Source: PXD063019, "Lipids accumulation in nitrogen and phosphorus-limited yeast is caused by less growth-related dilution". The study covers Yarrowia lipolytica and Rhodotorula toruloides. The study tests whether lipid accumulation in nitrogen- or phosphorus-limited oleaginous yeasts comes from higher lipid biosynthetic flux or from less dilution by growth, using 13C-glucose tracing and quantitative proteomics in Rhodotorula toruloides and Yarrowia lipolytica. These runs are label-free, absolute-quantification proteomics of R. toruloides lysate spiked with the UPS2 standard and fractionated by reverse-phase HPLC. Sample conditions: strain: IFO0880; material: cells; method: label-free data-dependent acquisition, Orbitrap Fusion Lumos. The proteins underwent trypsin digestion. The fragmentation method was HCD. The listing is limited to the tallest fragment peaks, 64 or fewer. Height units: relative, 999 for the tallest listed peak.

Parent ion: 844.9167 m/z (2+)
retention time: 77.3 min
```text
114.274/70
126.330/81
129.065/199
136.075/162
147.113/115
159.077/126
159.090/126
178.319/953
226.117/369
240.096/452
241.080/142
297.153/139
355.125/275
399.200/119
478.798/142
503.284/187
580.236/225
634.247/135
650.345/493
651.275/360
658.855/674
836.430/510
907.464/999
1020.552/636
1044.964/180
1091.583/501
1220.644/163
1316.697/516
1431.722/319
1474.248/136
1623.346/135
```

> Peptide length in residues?
It has 14 residues.

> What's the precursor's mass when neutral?
1687.819 Da, where the mass equals 2 times (m/z − 1.00728).

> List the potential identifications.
{"EQDPQALAWFEQVK": "secure, 99%"}

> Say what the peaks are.
907.46 y7; 658.86 y11 2+; 1020.55 y8; 1316.70 y11; 836.43 y6; 1091.58 y9; 650.35 y5; 240.10 b2-H2O; 226.12 PQ internal; 651.28 b6-H2O; 1431.72 y12; 355.13 b3-H2O; 580.24 b5-H2O; 503.28 y4; 241.08 b2-NH3; 297.15 PQA internal; 159.09 Imm-W; 147.11 y1

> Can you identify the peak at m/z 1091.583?
At m/z 1091.583 the ion is y9, which denotes the last 9 residues (ALAWFEQVK), charge 1+.

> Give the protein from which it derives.
FGENESH: predicted gene_17.42 protein (FGENESH: predicted gene_17.42, A0A0K3CQR0, Rhodotorula toruloides), residues 95 to 108 (shared; other genes: 4).

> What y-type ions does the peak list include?
y1, y4, y5, y6, y7, y8, y9, y11 and y12.